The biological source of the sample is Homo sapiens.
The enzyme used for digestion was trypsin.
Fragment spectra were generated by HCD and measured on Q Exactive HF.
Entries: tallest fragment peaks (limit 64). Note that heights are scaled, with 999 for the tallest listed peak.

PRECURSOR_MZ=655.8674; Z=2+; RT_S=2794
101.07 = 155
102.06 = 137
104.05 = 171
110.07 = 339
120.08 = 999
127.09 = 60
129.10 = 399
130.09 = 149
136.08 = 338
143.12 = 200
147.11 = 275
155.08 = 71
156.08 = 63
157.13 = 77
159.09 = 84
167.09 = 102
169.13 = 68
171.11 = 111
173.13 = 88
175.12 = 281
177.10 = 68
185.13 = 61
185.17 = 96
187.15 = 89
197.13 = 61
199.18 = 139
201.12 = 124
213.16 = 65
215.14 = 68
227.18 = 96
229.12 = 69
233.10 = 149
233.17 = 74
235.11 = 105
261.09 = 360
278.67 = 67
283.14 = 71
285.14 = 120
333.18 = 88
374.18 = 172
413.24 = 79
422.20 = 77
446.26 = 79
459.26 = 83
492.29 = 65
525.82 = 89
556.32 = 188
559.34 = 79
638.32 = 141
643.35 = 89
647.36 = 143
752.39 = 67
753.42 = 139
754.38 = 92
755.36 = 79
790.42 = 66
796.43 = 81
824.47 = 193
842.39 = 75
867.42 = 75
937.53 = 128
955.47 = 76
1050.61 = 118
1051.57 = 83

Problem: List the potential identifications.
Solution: MELLAH[Carbamidomethyl]LLGEK
Match confidence: 90%

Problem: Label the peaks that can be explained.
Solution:
y1+	147.11
y3+	333.18
y4+	446.26
y5+	559.34
y6+	753.42
y7+	824.47
y9++	525.82
b2+	261.09
b3+	374.18
b6+	752.39
y1-H2O+	129.10
y1-NH3+	130.09
a2+	233.10
int. LLGE	413.24
int. LLAH[Carbamidomethyl]	492.29
Imm-E	102.06
Imm-M	104.05
Imm-H	110.07